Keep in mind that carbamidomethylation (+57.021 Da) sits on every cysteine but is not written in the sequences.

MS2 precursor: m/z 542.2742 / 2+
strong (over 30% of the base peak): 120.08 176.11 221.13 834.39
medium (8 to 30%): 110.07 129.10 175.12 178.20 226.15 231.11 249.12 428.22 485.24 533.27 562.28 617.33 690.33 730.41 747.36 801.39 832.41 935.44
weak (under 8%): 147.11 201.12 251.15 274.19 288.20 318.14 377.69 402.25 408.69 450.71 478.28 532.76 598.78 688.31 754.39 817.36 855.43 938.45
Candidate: EVTHAEEIR, very strong
Mods: none; Molecular formula: C45H74N14O17; Precursor error: -1.7 ppm; Share of listed intensity explained: 15%; Organism: Homo sapiens; Observed mass: 1082.534 Da
Identified fragments: 110.07 is imm H | 175.12 is y(1) | 201.12 is a(2) | 288.20 is y(2) | 377.69 is y(6)(2+) | 428.22 is y(7)(2+) | 533.27 is p-H2O(2+) | 617.33 is y(5) | 855.43 is y(7)

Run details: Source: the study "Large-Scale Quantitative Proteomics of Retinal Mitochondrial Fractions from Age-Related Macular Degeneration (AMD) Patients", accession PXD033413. The sample analysed here came from Homo sapiens. Proteolysis: trypsin. Spectra were acquired on Orbitrap Fusion Lumos.